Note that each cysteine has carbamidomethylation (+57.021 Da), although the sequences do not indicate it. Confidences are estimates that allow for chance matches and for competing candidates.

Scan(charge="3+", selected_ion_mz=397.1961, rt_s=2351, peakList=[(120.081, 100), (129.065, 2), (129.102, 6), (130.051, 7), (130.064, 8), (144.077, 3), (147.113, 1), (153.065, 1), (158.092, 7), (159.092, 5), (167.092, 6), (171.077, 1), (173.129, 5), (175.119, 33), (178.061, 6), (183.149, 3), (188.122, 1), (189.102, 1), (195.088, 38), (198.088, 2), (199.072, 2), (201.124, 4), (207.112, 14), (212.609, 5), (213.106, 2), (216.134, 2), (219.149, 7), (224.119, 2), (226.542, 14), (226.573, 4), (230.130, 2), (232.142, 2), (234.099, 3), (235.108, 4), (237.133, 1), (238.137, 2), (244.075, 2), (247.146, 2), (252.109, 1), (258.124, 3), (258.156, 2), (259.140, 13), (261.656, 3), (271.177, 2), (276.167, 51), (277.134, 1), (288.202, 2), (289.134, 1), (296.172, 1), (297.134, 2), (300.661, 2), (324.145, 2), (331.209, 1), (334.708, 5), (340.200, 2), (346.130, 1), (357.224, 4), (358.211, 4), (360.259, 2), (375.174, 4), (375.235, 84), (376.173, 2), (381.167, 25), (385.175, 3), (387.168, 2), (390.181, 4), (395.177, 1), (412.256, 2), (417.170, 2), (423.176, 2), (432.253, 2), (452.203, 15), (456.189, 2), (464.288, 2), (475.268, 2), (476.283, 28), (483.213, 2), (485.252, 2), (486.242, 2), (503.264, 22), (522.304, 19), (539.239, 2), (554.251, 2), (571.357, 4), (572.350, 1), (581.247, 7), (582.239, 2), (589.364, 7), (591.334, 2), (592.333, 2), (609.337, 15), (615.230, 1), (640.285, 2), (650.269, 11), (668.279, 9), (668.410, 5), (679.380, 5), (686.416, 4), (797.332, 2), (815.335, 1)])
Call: GHWAESFVTR
Certainty: 99%
Competing matches: n/a
Chemical formula: C54H76N16O15
Calculated mass: 1188.5676 Da
Share of listed intensity explained: 69%
Cleavages seen: 8 of 9
Fragment ions: 175.119 [y1], 276.167 [y2], 375.235 [y3], 188.122 [y3++], 522.304 [y4], 261.656 [y4++], 609.337 [y5], 195.088 [b2], 381.167 [b3], 452.203 [b4], 581.247 [b5], 668.279 [b6], 158.092 [y1-NH3], 258.156 [y2-H2O], 259.140 [y2-NH3], 357.224 [y3-H2O], 358.211 [y3-NH3], 650.269 [b6-H2O], 797.332 [b7-H2O], 167.092 [a2], 640.285 [a6], 173.129 [int VT-CO], 201.124 [int VT], 207.112 [int SF-CO], 219.149 [int FV-CO], 230.130 [int WA-CO], 235.108 [int SF], 247.146 [int FV], 258.124 [int WA], 324.145 [int HW], 387.168 [int WAE], 120.081 [imm F], 159.092 [imm W]
Looks chimeric with: KCTLPLTSIR, 3+, precursor 396.90. Ions: 288.202 [y2], 289.134 [b2], 390.181 [b3], 476.283 [y4], 503.264 [b4], 589.364 [y5], 686.416 [y6]

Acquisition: The sample originates from Fervidobacterium pennivorans DSM 9078. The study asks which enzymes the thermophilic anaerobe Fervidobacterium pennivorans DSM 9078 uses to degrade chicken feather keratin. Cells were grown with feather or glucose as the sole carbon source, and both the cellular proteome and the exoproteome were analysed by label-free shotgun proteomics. Sample details: strain: DSM 9078; genome: CP003260. Protease used: trypsin. MS used: Orbitrap Exploris 480.